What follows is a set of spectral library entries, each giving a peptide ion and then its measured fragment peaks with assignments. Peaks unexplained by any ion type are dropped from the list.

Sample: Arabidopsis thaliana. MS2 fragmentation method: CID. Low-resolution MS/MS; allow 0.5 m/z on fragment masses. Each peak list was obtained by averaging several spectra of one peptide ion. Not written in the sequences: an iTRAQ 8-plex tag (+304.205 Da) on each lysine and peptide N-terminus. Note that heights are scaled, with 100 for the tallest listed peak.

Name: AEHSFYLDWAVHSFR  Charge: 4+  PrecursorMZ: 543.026
409.18:22 (y3)
451.92:100 (y7^2)
505.33:19 (b2)
509.40:24 (y8^2)
576.87:22 (b7^2)
587.69:32 (b12^3)
634.23:65 (b8^2)
645.40:28 (y5)
720.69:38 (y11^2)
763.02:26 (b10^2)
764.48:24 (y12^2)
Certainty: high, 98%

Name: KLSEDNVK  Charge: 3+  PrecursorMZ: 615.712
369.34:22 (b1^2)
451.29:38 (y1)
452.29:9 (y1+i)
533.84:13 (b4^2)
550.51:8 (y2)
591.30:100 (b5^2)
648.65:48 (b6^2)
664.48:37 (y3)
665.58:12 (y3+i)
689.05:10 (b7-H2O^2)
697.88:23 (b7^2)
Certainty: high, 98%